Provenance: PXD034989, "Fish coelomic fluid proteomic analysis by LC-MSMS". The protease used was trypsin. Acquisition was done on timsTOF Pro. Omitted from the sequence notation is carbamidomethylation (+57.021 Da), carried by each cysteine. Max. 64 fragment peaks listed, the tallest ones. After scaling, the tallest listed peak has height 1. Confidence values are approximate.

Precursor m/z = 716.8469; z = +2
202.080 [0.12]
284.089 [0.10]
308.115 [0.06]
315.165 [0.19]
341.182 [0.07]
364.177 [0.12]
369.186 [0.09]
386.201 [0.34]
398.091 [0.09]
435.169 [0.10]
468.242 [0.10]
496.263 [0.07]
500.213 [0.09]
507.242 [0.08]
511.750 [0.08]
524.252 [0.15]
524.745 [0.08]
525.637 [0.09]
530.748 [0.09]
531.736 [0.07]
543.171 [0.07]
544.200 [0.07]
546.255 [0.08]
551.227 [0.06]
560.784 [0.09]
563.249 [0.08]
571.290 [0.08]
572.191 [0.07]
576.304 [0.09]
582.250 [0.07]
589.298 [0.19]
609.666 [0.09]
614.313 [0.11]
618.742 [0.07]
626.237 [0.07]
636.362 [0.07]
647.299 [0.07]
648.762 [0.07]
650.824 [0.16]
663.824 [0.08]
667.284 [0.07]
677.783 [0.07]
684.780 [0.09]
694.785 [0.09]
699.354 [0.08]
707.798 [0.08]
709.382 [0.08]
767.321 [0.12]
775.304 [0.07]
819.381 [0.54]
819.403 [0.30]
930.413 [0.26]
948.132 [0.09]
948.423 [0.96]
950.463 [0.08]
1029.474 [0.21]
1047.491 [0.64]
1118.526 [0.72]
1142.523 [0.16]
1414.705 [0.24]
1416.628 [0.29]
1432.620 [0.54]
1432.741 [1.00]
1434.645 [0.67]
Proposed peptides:
#1 SNLAVETEEQQGK [secure, 99%]
PTMs: none
Backbone bonds with an ion: 5 of 12
Protein: C3/C5 convertase (LOC113038496, A0A6P6IVN0)
Protein positions: 233-245
Neutral mass: 1431.679 Da
Order not shown by the fragments: S1-N2, T7-K13
Peak labels:
202.080 [0.12] [b2]
284.089 [0.10] [?]
308.115 [0.06] [?]
315.165 [0.19] [b3]
341.182 [0.07] [?]
364.177 [0.12] [?]
369.186 [0.09] [?]
386.201 [0.34] [b4]
398.091 [0.09] [?]
435.169 [0.10] [?]
468.242 [0.10] [b5-NH3]
496.263 [0.07] [?]
500.213 [0.09] [?]
507.242 [0.08] [?]
511.750 [0.08] [?]
524.252 [0.15] [y9(2+)]
524.745 [0.08] [?]
525.637 [0.09] [?]
530.748 [0.09] [?]
531.736 [0.07] [?]
543.171 [0.07] [?]
544.200 [0.07] [?]
546.255 [0.08] [?]
551.227 [0.06] [?]
560.784 [0.09] [?]
563.249 [0.08] [?]
571.290 [0.08] [?]
572.191 [0.07] [?]
576.304 [0.09] [?]
582.250 [0.07] [?]
589.298 [0.19] [?]
609.666 [0.09] [?]
614.313 [0.11] [b6]
618.742 [0.07] [?]
626.237 [0.07] [?]
636.362 [0.07] [?]
647.299 [0.07] [?]
648.762 [0.07] [?]
650.824 [0.16] [?]
663.824 [0.08] [?]
667.284 [0.07] [?]
677.783 [0.07] [?]
684.780 [0.09] [?]
694.785 [0.09] [?]
699.354 [0.08] [?]
707.798 [0.08] [?]
709.382 [0.08] [?]
767.321 [0.12] [?]
775.304 [0.07] [?]
819.381 [0.54] [y7]
819.403 [0.30] [?]
930.413 [0.26] [y8-H2O]
948.132 [0.09] [?]
948.423 [0.96] [y8]
950.463 [0.08] [?]
1029.474 [0.21] [y9-H2O]
1047.491 [0.64] [y9]
1118.526 [0.72] [y10]
1142.523 [0.16] [?]
1414.705 [0.24] [?]
1416.628 [0.29] [?]
1432.620 [0.54] [?]
1432.741 [1.00] [?]
1434.645 [0.67] [?]